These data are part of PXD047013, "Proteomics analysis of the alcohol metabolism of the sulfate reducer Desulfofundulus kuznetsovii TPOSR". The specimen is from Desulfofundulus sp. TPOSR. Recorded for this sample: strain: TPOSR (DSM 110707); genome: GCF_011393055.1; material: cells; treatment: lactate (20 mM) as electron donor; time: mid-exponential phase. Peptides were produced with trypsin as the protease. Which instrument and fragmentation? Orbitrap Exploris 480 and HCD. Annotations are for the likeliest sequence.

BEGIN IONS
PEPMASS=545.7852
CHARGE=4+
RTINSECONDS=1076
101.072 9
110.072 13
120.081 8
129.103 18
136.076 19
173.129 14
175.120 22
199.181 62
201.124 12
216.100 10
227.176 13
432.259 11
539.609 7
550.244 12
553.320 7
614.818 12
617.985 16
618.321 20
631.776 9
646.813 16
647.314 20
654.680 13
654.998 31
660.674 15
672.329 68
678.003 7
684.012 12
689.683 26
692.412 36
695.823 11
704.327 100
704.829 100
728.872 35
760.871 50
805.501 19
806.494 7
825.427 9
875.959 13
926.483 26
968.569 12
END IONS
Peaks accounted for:
- y1, 175.120
- y3, 432.259
- y5, 692.412
- y6, 805.501
- y7, 968.569
- y8(2+), 553.320
- y13(2+), 825.427
- y14(2+), 875.959
- y15(2+), 926.483
- y15(3+), 617.985
- y16(3+), 660.674
- y17(3+), 689.683
- b2, 201.124
- b6, 618.321
- a2, 173.129
- immonium Q, 101.072
- immonium H, 110.072
- immonium F, 120.081
- immonium Y, 136.076
Call: LSQTTSGRDEHYIFLKER, 0.99
Mods: none
Matched intensity: 33%
Bonds covered: 12 of 17
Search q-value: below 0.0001
Source protein: Uncharacterized protein YPO0396 (SAMN02745219_02383, A0A1M6INZ1)
Protein positions: 674-691
Measured neutral mass: 2179.112 Da
Order not fixed by the main ion series: G7-E10, F14-L15, K16-E17